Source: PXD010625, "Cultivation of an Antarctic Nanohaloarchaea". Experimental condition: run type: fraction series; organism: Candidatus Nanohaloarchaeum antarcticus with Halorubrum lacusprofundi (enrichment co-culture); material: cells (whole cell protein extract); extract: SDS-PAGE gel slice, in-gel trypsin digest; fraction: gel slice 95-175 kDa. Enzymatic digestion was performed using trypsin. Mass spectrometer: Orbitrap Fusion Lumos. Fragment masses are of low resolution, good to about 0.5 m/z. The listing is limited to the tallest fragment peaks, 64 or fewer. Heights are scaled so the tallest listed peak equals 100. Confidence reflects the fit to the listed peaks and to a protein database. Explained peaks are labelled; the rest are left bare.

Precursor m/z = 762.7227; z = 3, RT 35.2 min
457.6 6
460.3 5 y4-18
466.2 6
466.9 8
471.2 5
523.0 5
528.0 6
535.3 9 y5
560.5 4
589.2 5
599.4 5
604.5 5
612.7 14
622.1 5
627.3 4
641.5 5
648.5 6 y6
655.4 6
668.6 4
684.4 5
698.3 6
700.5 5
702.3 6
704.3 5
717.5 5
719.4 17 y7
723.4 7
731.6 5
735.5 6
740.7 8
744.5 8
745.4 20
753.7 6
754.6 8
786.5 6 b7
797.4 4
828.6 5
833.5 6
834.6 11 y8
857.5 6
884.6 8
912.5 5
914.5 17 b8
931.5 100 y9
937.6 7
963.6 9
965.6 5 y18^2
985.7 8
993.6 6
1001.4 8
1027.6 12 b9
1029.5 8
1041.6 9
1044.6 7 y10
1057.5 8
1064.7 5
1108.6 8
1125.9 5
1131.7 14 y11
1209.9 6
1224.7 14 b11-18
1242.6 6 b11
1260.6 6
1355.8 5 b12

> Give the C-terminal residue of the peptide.
Arginine, i.e. R.

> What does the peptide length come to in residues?
A total of 21 residues.

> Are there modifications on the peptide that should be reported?
Modifications to report: none.

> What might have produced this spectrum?
1. VAWDKGEQIQSIPDAIGTAMR - 0.99